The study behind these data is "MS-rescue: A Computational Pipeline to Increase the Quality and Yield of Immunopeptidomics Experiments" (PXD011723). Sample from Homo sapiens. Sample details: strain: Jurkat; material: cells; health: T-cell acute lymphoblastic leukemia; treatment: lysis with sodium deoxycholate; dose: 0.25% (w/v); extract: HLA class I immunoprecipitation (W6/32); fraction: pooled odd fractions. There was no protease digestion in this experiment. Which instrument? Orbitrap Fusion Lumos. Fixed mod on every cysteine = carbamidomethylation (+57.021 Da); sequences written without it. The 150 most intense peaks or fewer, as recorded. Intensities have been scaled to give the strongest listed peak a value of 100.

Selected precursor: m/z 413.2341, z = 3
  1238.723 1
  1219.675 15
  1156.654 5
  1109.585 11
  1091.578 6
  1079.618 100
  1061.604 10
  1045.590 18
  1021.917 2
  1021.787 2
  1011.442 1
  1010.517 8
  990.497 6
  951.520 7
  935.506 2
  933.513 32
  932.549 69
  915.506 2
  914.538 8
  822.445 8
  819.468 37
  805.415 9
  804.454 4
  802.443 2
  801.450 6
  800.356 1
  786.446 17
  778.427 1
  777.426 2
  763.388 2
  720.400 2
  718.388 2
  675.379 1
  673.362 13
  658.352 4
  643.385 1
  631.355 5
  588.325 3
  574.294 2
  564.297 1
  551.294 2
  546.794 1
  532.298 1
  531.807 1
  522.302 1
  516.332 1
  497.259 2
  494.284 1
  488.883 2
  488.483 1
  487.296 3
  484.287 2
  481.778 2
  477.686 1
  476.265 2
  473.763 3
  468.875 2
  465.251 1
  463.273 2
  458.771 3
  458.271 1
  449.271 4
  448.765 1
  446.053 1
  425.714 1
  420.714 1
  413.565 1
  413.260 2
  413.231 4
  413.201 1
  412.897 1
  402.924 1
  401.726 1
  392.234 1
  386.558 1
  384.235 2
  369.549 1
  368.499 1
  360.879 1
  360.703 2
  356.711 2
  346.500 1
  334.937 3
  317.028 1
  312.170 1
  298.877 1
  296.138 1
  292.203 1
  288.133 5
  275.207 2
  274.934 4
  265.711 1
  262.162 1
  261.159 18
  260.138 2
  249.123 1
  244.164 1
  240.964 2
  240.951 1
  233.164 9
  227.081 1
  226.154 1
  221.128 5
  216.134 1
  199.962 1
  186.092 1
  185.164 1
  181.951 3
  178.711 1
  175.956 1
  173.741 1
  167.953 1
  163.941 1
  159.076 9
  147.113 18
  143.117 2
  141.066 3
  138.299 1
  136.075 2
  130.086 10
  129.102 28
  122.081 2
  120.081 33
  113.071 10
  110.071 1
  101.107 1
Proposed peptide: GTFLVRDSSKK [0.99]
Elemental formula: C54H92N16O17; Calculated mass: 1236.6826 Da; Share of listed intensity explained: 59%; Observed mass: 1236.680 Da; Stretches of unproven order: G1-T2
Peaks accounted for: y1 +K at 147.113; y2 +K at 275.207; y4 +SS at 449.271; y5 +D at 564.297; y6 +R at 720.400; y6^2 at 360.703; y7 +V at 819.468; y8 +L at 932.549; y9 +F at 1079.618; b2 +GT at 159.076; b10 at 1091.578; y1-H2O at 129.102; y1-NH3 at 130.086; y4-H2O^2 at 216.134; y7-H2O at 801.450; y7-NH3 at 802.443; y7-NH3^2 at 401.726; y8-H2O at 914.538; y9-H2O at 1061.604; b2-H2O at 141.066; b3-H2O at 288.133; parent^3 at 413.231; internal TF-CO at 221.128; internal FL-CO at 233.164; internal TF at 249.123; internal FL at 261.159; internal LVRD at 484.287; internal FLVR at 516.332; imm(K) at 101.107; imm(F) at 120.081; internal FL+i at 262.162; parent^3+i at 413.565